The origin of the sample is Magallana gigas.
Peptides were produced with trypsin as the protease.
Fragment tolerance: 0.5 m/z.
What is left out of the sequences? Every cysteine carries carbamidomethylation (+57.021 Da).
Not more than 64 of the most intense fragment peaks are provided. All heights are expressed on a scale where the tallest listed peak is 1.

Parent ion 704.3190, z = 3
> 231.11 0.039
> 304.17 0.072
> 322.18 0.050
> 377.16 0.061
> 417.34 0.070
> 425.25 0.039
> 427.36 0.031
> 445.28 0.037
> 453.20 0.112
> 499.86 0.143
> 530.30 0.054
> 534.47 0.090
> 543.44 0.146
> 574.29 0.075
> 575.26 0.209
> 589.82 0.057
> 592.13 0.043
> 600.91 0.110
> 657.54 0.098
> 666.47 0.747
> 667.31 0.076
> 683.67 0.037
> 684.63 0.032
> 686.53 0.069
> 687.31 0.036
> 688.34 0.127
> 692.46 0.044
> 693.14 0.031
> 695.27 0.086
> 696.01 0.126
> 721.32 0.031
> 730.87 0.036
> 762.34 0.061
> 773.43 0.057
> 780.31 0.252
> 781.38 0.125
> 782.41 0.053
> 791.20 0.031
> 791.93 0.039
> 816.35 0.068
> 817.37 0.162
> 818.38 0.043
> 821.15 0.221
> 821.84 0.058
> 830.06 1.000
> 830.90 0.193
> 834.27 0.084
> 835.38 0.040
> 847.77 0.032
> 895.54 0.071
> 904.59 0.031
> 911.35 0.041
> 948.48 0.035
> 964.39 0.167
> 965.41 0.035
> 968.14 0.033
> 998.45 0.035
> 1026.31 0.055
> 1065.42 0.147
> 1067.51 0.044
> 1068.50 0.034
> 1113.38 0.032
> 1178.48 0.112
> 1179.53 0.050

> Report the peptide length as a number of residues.
The peptide has 18 residues.

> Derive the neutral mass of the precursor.
Taking the proton mass 1.00728 off the m/z and then multiplying by 3 gives 2109.935 Da.

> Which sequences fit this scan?
- ASYMPTEMDSPQNEILER - very strong, 99%

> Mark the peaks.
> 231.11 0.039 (?)
> 304.17 0.072 (?)
> 322.18 0.050 (b3)
> 377.16 0.061 (?)
> 417.34 0.070 (y3)
> 425.25 0.039 (?)
> 427.36 0.031 (?)
> 445.28 0.037 (?)
> 453.20 0.112 (b4)
> 499.86 0.143 (y8^2)
> 530.30 0.054 (y4)
> 534.47 0.090 (y9-H2O^2)
> 543.44 0.146 (y9^2)
> 574.29 0.075 (?)
> 575.26 0.209 (?)
> 589.82 0.057 (?)
> 592.13 0.043 (?)
> 600.91 0.110 (y10^2)
> 657.54 0.098 (y11-H2O^2)
> 666.47 0.747 (y11^2)
> 667.31 0.076 (?)
> 683.67 0.037 (?)
> 684.63 0.032 (?)
> 686.53 0.069 (?)
> 687.31 0.036 (?)
> 688.34 0.127 (?)
> 692.46 0.044 (?)
> 693.14 0.031 (?)
> 695.27 0.086 (?)
> 696.01 0.126 (?)
> 721.32 0.031 (?)
> 730.87 0.036 (y12^2)
> 762.34 0.061 (b7-H2O)
> 773.43 0.057 (y6)
> 780.31 0.252 (b7)
> 781.38 0.125 (?)
> 782.41 0.053 (?)
> 791.20 0.031 (?)
> 791.93 0.039 (?)
> 816.35 0.068 (?)
> 817.37 0.162 (?)
> 818.38 0.043 (?)
> 821.15 0.221 (y14-H2O^2)
> 821.84 0.058 (?)
> 830.06 1.000 (y14^2)
> 830.90 0.193 (?)
> 834.27 0.084 (?)
> 835.38 0.040 (?)
> 847.77 0.032 (?)
> 895.54 0.071 (?)
> 904.59 0.031 (b16^2)
> 911.35 0.041 (b8)
> 948.48 0.035 (?)
> 964.39 0.167 (?)
> 965.41 0.035 (?)
> 968.14 0.033 (?)
> 998.45 0.035 (y8)
> 1026.31 0.055 (b9)
> 1065.42 0.147 (?)
> 1067.51 0.044 (?)
> 1068.50 0.034 (?)
> 1113.38 0.032 (b10)
> 1178.48 0.112 (?)
> 1179.53 0.050 (?)

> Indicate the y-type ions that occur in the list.
y3, y4, y6, y8, y9, y10, y11, y12 and y14.

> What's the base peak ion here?
The peak at m/z 830.06 belongs to y14^2, i.e. the last 14 residues (PTEMDSPQNEILER), charge 2+.

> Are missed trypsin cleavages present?
No missed sites.

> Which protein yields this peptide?
SH3 domain-containing protein (A0A8W8NMK0), residues 298 to 315 (not unique: other genes encoding it, 3).